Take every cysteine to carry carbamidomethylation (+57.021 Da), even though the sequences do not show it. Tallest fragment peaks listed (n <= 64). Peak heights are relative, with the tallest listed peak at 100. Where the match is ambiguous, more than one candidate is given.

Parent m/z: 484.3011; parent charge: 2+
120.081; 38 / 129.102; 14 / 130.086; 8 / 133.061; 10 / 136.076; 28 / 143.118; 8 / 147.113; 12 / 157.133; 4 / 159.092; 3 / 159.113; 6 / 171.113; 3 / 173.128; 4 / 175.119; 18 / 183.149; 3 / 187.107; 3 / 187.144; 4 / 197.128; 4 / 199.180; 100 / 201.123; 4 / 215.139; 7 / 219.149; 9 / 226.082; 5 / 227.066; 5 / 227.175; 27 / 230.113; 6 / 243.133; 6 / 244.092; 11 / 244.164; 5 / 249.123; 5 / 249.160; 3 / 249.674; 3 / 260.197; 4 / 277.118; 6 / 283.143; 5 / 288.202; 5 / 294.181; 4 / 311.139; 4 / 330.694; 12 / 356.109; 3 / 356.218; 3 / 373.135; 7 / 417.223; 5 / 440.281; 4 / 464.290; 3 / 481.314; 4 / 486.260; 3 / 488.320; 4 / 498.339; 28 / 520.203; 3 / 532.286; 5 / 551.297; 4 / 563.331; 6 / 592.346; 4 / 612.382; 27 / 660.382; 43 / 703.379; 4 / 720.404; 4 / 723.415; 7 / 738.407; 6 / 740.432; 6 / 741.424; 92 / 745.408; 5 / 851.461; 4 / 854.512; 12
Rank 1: LIENPLLR
Estimated probability: 99%
Chemical formula: C44H78N12O12 | Calculated monoisotopic mass: 966.5862 Da | Error: +1.5 ppm | Matched intensity: 51% | Cleavages seen: 6 of 7 | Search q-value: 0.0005 | Protein: SHC SH2 domain-binding protein 1 (SHCBP1, Q8NEM2) | Organism: Homo sapiens | Residues whose order the peaks leave open: P5-L6
Interpreted peaks: 175.119 (y(1)), 199.180 (a(2)), 215.139 (int IE-CO), 226.082 (int EN-H2O), 227.175 (b(2)), 243.133 (int IE), 244.092 (int EN), 249.674 (y(4)++), 288.202 (y(2)), 356.218 (b(3)), 481.314 (y(4)-NH3), 498.339 (y(4)), 612.382 (y(5)), 723.415 (y(6)-H2O), 741.424 (y(6)), 854.512 (y(7))

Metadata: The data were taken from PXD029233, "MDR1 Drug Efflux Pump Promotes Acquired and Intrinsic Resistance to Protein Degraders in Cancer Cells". Species of origin: Homo sapiens. The proteins underwent trypsin digestion. Fragment ions were generated by HCD.